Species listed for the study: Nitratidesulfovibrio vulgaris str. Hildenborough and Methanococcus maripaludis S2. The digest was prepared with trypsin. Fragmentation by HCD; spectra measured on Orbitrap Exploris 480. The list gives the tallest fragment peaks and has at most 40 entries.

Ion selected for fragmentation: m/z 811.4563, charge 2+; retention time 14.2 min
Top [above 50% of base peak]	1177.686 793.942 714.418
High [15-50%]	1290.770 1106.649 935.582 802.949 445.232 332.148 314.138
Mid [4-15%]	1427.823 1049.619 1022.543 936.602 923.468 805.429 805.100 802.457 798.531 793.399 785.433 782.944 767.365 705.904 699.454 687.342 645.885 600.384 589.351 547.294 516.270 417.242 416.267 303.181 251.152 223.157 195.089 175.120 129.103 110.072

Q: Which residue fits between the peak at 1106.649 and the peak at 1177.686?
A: The distance between the peaks is 71.037, which fits the residue mass of alanine (A), 71.037.

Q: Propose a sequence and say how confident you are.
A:
1. GHHLAGNHVVAIIGAR, very strong, 99%

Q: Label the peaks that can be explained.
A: immonium H = 110.07, y1 = 175.12, b2 = 195.09, internal HL-CO = 223.16, internal HL = 251.15, y3 = 303.18, b3-H2O = 314.14, b3 = 332.15, y4 = 416.27, b4 = 445.23, b5 = 516.27, b11++ = 547.29, y12++ = 589.35, y6 = 600.38, y13++ = 645.89, b7 = 687.34, y7 = 699.45, y14-NH3++ = 705.90, y14++ = 714.42, y15++ = 782.94, y8 = 798.53, parent-H2O++ = 802.46, parent-NH3++ = 802.95, b9 = 923.47, y9 = 935.58, b10 = 1022.54, y10 = 1049.62, y11 = 1106.65, y12 = 1177.69, y13 = 1290.77, y14 = 1427.82